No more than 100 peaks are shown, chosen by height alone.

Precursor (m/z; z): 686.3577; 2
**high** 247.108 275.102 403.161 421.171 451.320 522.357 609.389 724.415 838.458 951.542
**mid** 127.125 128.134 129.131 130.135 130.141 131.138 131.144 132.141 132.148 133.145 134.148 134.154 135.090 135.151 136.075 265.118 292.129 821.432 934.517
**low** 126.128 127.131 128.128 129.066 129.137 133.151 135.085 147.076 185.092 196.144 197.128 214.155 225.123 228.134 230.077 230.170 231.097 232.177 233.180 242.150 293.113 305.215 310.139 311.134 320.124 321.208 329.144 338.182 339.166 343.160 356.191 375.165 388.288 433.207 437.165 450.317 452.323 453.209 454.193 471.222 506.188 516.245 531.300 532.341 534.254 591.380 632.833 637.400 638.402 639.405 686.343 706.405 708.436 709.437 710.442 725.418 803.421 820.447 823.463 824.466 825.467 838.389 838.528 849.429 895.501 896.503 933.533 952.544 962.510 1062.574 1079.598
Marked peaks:
mz,ion
451.320,y1
522.357,y2
609.389,y3
724.415,y4
838.458,y5
951.542,y6
1079.598,y7
293.113,b2
421.171,b3
534.254,b4
591.380,y3-H2O
706.405,y4-H2O
820.447,y5-H2O
821.432,y5-NH3
933.533,y6-H2O
934.517,y6-NH3
1062.574,y7-NH3
531.300,y7-H2O++
275.102,b2-H2O
403.161,b3-H2O
516.245,b4-H2O
265.118,a2
214.155,internal QL-CO
228.134,internal LN
230.077,internal ND
242.150,internal QL
292.129,internal YQ
343.160,internal LND
356.191,internal QLN
471.222,internal QLND
136.075,imm Y
305.215,tag ion
126.128,reporter ion
127.125,reporter ion
127.131,reporter ion
128.128,reporter ion
128.134,reporter ion
129.131,reporter ion
129.137,reporter ion
130.135,reporter ion
130.141,reporter ion
131.138,reporter ion
131.144,reporter ion
132.141,reporter ion
132.148,reporter ion
133.145,reporter ion
133.151,reporter ion
134.148,reporter ion
134.154,reporter ion
135.151,reporter ion
452.323,y1 M+1
725.418,y4 M+1
952.544,y6 M+1
Proposed sequence: EYQLNDSAK[TMTpro]
Estimated probability: 0.99
PTMs: a TMTpro tag on K9
Chemical formula: C53[13C]7H95N13[15N]2O21
Precursor mass error: +0.4 ppm
Matched intensity: 81%
Cleavages seen: 7 of 8
Species: Mus musculus
Residues whose order the peaks leave open: E1-Y2

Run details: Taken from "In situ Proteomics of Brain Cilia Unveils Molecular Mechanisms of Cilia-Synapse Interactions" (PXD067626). Material from Mus musculus was analysed. Protein digestion was performed with trypsin. Fragmentation was done with HCD.